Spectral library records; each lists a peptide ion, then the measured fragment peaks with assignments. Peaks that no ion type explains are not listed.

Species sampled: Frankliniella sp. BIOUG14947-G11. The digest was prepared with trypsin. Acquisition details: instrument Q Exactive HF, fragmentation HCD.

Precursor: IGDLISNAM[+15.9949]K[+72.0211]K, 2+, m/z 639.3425
(129.102, 18.1) y1-H2O,(130.086, 9.8) y1-NH3,(147.113, 8.5) y1,(171.112, 8.8) b2
(173.128, 12.9) int IS-CO,(201.123, 11.8) int IS,(286.139, 80.5) b3,(314.206, 6.4) int LIS
(347.229, 6.7) y2,(371.228, 34.5) a4,(399.223, 39.8) b4,(484.314, 7.2) a5
(494.262, 7.8) y3,(512.303, 7.4) b5,(565.301, 8.2) y4,(607.344, 8.7) parent-CH4SO²⁺
(679.341, 7.8) y5,(702.379, 37.6) y6-CH4SO,(748.364, 7.0) y6-H2O,(766.375, 100.0) y6
(815.459, 18.1) y7-CH4SO,(879.458, 36.4) y7,(992.541, 14.6) y8,(1100.597, 8.9) y10-CH4SO
(1164.583, 18.0) y10
Probability: 0.90